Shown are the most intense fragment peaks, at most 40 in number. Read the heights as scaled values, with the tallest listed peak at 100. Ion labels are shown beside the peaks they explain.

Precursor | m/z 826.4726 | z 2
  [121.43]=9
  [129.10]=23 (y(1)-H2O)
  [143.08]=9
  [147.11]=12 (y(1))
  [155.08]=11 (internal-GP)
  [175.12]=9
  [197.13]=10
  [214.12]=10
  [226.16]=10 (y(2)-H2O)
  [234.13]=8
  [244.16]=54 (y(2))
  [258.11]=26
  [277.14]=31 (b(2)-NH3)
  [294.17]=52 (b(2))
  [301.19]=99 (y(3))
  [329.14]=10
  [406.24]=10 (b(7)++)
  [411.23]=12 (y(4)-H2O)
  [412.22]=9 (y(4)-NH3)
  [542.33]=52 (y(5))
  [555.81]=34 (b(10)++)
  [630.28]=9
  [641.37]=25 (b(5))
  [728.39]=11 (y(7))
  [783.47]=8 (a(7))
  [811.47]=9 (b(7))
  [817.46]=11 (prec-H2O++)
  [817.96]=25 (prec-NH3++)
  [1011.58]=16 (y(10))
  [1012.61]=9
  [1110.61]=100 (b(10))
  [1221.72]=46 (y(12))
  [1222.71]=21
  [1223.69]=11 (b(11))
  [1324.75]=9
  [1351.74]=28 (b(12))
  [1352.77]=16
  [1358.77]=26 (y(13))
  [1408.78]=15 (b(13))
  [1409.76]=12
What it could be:
#1 HRHPIGILADLQGPK 99%
PTMs: none | Formula: C74H122N24O19 | Calculated monoisotopic mass: 1650.9318 Da | Mass error: -0.7 ppm | Explained intensity: 82% | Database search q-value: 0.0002 | Measured neutral mass: 1650.931 Da | Residues whose order the peaks leave open: H1-R2, P4-I5, G6-I7, A9-D10

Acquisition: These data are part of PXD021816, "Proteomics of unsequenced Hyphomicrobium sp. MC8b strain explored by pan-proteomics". Organism of origin: Hyphomicrobium sp. MC8b. Cleaved with trypsin. Mass spectrometer used: Q Exactive HF.